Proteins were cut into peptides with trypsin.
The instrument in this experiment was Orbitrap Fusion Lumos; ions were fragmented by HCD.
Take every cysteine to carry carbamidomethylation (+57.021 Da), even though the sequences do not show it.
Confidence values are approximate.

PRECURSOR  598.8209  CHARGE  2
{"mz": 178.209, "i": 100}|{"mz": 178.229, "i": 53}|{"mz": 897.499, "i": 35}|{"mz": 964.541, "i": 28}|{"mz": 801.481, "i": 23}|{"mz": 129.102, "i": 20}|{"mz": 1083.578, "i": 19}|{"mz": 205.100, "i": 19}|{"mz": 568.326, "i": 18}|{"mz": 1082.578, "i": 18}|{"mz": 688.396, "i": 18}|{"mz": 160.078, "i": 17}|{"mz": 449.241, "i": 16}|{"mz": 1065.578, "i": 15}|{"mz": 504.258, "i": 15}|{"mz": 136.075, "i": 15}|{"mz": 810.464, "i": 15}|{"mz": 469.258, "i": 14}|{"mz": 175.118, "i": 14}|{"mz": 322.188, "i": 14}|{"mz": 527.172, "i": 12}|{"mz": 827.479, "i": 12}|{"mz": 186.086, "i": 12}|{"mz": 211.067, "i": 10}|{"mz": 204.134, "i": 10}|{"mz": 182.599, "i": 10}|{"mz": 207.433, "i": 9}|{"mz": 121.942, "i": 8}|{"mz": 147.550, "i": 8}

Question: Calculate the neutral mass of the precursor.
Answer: Multiplying (m/z − 1.00728) by 2 gives a neutral mass of 1195.627 Da.

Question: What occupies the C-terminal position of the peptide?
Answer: Lysine, written K.

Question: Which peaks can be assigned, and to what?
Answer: y1-H2O 129.102, imm. Y 136.075, y2 204.134, a2 205.100, y5 688.396, y6 801.481, y7 964.541, y8 1065.578

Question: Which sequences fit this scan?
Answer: MTYIK(gg)ELGK 99%

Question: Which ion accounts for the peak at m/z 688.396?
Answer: m/z 688.396 corresponds to y5, i.e. the last 5 residues (KELGK), charge 1+.

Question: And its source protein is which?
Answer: Glucocorticoid receptor (NR3C1, P04150), residues 691 to 699.

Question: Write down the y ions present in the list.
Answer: y2, y5, y6, y7 and y8.